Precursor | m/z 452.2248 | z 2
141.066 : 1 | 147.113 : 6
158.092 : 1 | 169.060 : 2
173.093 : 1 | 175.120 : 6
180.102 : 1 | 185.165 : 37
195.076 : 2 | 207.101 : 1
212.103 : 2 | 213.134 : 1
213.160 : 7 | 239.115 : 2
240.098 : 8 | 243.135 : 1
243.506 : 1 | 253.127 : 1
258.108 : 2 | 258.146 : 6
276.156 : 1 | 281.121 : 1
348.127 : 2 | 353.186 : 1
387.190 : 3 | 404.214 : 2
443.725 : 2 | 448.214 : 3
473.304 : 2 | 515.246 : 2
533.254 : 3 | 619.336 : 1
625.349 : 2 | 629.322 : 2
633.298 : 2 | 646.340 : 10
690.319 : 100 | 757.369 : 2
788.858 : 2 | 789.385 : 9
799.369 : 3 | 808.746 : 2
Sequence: EQLEQEK
Probability: 50%
Other candidates: EQLQEEK (prob. 45%)
The fragments do not clearly separate these candidates.
Peak annotations (best match): y1 (147.113); b2-H2O (240.098); b2 (258.108); y2-H2O (258.146); y2 (276.156); b3-H2O (353.186); y3-NH3 (387.190); y3 (404.214); y4-H2O (515.246); y4 (533.254); y5-NH3 (629.322); y5 (646.340); y6-NH3 (757.369)

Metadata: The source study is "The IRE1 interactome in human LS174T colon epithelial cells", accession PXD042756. Taxonomy: Homo sapiens. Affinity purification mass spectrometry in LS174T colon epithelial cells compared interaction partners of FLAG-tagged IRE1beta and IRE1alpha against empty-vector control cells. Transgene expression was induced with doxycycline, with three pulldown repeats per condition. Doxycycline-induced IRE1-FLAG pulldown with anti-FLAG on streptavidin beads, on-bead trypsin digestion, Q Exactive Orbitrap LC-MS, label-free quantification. Recorded for this sample: strain: LS174T; material: colon epithelial cell line. The peptides result from digestion with trypsin. The data come from Q Exactive. Fragment m/z values are singly charged equivalents where a charge could be assigned, and as recorded otherwise.